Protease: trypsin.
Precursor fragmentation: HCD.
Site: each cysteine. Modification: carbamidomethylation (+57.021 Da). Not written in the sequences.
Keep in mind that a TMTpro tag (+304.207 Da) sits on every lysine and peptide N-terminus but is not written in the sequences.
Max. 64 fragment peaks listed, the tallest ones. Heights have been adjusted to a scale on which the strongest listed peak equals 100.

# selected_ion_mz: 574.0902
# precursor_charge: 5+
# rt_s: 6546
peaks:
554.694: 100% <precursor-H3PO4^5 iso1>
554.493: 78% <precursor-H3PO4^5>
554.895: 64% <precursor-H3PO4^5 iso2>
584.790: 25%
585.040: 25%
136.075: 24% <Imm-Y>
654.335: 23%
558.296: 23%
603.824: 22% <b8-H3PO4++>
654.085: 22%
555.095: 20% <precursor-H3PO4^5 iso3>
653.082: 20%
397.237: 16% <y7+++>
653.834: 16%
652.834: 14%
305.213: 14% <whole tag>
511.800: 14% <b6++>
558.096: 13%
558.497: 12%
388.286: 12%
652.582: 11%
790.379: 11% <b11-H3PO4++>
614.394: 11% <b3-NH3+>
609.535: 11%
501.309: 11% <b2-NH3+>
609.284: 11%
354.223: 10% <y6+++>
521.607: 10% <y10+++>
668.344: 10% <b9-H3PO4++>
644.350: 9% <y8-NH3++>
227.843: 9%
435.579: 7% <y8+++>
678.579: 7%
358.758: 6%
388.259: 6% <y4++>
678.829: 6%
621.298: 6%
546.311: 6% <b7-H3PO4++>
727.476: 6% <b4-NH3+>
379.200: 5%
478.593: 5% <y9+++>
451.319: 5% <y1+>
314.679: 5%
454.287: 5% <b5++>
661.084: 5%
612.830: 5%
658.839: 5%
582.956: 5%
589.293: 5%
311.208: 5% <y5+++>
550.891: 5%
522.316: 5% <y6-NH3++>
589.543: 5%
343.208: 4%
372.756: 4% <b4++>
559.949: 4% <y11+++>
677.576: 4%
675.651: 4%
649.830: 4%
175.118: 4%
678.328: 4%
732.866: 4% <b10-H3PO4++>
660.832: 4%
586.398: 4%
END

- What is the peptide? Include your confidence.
  1. RGLLYDS[Phospho]DEEDEERPARK, 0.99

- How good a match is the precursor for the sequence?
  The calculated value is m/z 574.0904, and the resulting error is -0.3 ppm.